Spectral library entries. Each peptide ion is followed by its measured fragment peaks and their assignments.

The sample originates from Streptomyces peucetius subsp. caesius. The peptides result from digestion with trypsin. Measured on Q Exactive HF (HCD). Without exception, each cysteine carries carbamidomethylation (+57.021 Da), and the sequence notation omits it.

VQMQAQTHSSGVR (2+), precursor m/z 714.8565
117.102	41	?
129.103	12	?
175.119	20	y1
211.108	30	b2-NH3
225.159	25	?
225.182	12	?
228.135	100	b2
231.922	10	?
260.106	21	internal QM
301.490	10	?
301.523	13	?
331.145	14	internal MQA
331.208	14	y3
343.302	9	?
371.139	18	?
388.168	9	internal QMQ
431.243	9	?
505.272	36	y5
527.257	15	y10-NH3^2
592.777	11	y11-NH3^2
601.293	23	y11^2
624.749	10	?
642.337	30	y6
647.798	9	?
648.304	11	?
656.314	15	y12-H2O^2
692.327	17	?
743.380	56	y7
854.399	14	?
871.436	33	y8
925.463	13	y9-NH3
942.477	74	y9
1070.537	30	y10
1201.579	80	y11
1310.652	12	?
1332.352	12	?
Confidence in the match: 99%